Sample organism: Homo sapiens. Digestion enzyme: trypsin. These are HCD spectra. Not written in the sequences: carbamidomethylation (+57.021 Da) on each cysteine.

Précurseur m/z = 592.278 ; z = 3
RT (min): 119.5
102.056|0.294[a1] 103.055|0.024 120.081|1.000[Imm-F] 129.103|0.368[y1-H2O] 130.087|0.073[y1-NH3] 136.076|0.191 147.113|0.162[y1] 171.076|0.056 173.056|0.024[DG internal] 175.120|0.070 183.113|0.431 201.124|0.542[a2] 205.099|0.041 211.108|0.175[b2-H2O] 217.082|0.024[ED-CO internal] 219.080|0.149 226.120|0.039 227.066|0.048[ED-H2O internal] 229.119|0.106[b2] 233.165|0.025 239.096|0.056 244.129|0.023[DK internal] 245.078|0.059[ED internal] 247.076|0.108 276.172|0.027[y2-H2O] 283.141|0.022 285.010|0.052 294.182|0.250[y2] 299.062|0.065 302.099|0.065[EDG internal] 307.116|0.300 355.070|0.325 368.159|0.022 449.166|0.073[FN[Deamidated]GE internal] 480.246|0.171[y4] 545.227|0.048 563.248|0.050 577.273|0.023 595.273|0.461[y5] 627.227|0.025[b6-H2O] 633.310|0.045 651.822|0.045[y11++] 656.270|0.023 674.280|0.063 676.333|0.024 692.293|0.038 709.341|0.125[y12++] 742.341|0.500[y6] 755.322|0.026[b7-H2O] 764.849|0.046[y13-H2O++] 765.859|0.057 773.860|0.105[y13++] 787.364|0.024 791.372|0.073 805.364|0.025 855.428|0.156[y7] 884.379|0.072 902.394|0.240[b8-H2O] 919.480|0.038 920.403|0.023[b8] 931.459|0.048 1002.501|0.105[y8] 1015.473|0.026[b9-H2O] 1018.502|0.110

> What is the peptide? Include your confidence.
EVEDGDKFIFN[Deamidated]GEFK 0.99

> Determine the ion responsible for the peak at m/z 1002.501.
The peak at m/z 1002.501 is the ion y8, which here means the last 8 residues (FIFNGEFK), charge 1+.